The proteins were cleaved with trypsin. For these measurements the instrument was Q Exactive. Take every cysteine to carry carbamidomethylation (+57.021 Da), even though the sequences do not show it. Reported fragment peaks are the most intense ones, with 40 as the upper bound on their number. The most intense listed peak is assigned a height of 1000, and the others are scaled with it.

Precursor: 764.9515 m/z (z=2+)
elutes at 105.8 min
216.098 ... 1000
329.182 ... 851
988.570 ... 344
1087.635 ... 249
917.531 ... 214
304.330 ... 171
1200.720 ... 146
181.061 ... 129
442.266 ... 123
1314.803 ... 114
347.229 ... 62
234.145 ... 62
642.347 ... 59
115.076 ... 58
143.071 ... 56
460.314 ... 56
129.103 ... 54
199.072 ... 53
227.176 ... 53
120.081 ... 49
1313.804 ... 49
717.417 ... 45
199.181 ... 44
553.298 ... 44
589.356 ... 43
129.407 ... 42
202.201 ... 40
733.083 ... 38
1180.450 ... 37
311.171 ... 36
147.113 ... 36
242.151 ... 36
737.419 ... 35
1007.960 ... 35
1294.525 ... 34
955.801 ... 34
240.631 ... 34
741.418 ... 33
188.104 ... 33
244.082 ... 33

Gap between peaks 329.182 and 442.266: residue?
The gap equals 113.084 and corresponds to leucine or isoleucine (L/I), which has a residue mass of 113.084.

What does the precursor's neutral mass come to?
1527.888 Da [(m/z − 1.00728) × 2].

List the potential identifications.
SQLLVASLQELLSK 99%

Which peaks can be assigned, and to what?
216.098 b2; 329.182 b3; 988.570 y9; 1087.635 y10; 917.531 y8; 1200.720 y11; 442.266 b4; 347.229 y3; 234.145 y2; 460.314 y4; 129.103 y1-H2O; 199.072 b2-NH3; 227.176 int. LL; 1313.804 y12; 717.417 y6; 199.181 int. LL-CO; 589.356 y5; 311.171 b3-H2O; 147.113 y1; 242.151 int. QL; 188.104 a2

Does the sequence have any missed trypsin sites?
None.

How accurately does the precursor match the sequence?
m/z (calc) = 764.9509; error = +0.8 ppm.

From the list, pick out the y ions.
y1, y2, y3, y4, y5, y6, y8, y9, y10, y11 and y12.